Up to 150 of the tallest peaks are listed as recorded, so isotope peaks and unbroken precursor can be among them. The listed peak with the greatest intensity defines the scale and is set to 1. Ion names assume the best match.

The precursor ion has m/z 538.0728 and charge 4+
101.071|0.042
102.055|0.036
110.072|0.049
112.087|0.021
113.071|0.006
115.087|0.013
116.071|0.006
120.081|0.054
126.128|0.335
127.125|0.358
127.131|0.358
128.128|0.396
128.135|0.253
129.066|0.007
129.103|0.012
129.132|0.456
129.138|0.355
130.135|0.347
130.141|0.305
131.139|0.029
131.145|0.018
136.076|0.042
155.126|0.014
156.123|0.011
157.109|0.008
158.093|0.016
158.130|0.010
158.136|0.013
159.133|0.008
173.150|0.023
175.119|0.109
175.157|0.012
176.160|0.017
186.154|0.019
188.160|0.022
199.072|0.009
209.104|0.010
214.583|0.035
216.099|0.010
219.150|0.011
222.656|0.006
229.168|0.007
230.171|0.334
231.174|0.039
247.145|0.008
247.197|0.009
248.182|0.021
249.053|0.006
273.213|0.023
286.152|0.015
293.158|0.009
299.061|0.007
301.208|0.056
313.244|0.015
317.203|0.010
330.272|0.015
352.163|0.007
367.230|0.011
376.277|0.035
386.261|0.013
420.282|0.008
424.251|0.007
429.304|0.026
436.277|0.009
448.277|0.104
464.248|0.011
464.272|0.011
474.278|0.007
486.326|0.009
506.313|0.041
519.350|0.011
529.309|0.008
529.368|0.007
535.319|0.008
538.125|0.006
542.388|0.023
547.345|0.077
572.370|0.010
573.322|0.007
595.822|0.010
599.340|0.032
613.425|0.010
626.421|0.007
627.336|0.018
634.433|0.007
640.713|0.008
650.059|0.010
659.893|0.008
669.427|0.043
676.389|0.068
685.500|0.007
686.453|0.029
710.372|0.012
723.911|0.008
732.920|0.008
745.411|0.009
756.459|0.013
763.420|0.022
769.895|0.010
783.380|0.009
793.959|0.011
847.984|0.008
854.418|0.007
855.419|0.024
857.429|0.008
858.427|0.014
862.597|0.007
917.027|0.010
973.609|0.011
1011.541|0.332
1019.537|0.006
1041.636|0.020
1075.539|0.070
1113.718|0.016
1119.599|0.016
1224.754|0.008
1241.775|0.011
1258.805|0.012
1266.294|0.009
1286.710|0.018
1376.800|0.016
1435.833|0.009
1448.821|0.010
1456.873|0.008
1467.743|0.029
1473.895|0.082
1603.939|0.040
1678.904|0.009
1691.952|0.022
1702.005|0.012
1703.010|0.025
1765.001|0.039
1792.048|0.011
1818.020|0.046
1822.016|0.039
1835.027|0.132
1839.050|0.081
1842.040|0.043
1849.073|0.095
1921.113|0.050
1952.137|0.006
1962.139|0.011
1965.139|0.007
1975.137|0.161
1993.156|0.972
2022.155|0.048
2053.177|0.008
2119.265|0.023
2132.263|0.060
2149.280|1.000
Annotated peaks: 175.119 y1, 686.453 y4, 1258.805 y7, 1473.895 y9, 1702.005 y11, 1849.073 y12, 301.208 b1, 448.277 b2, 547.345 b3, 676.389 b4, 763.420 b5, 1019.537 b7, 1376.800 b8, 157.109 y1-H2O, 158.093 y1-NH3, 572.370 y3-NH3, 669.427 y4-NH3, 756.459 y5-NH3, 1113.718 y6-NH3, 1241.775 y7-NH3, 1456.873 y9-NH3, 745.411 b5-H2O, 723.911 b9-NH3^2, 273.213 a1, 420.282 a2, 519.350 a3, 2149.280 prec, 101.071 immonium Q, 102.055 immonium E, 112.087 immonium R-NH3, 120.081 immonium F, 230.171 whole tag, 126.128 reporter ion, 127.125 reporter ion, 127.131 reporter ion, 128.128 reporter ion, 128.135 reporter ion, 129.132 reporter ion, 129.138 reporter ion, 130.135 reporter ion, 130.141 reporter ion, 131.139 reporter ion, 131.145 reporter ion, 231.174 whole tag+i
Possible sequences:
* (tmt)-AFVESQQK(tmt)SPGK(tmt)R	firm
Calculated mass: 2148.2624 Da; Explained intensity: 63%; Backbone bonds with an ion: 10 of 12; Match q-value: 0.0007; From protein: Microtubule-actin cross-linking factor 1, isoforms 1/2/3/4/5 (MACF1, Q9UPN3); Protein's organism: Homo sapiens; Neutral mass: 2148.262 Da

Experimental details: This one is from Homo sapiens. Conditions of this sample: strain: iPSC line with NKX2-1 GFP and SFTPC tdTomato reporters; material: iPSC-derived alveolar epithelial type 2 cells; genotype: doxycycline-inducible KRAS G12D in AAVS1; extract: whole proteome; tmt mix: doxycycline vs vehicle. Proteins were digested with trypsin. Instrument = Q Exactive HF-X. Charge deconvolution was applied to those fragments whose charge was readable.